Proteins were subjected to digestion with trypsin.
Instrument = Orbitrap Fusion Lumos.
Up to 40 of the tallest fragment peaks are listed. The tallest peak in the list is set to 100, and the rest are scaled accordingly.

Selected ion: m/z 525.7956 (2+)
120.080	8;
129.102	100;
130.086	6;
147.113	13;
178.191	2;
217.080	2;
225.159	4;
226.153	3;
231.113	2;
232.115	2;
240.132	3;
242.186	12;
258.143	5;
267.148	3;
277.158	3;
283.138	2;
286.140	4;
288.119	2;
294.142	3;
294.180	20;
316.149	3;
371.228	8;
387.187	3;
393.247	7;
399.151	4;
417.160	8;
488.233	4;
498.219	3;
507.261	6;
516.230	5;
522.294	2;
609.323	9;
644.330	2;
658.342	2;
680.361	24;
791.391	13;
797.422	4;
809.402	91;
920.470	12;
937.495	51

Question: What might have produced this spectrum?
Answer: LKEASEVFK (99%)

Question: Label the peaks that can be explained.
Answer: 120.08: imm(F); 129.10: y1-H2O; 130.09: y1-NH3; 147.11: y1; 217.08: int(SE); 225.16: b2-NH3; 240.13: int(KE-H2O); 242.19: b2; 258.14: int(KE); 277.16: y2-NH3; 288.12: int(EAS); 294.18: y2; 316.15: int(SEV); 371.23: b3; 387.19: int(ASEV); 393.25: y3; 417.16: int(EASE); 522.29: y4; 609.32: y5; 658.34: b6; 680.36: y6; 791.39: y7-H2O; 809.40: y7; 920.47: y8-NH3; 937.50: y8

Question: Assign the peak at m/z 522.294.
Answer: The m/z 522.294 peak is y4, meaning the last 4 residues (EVFK), charge 1+.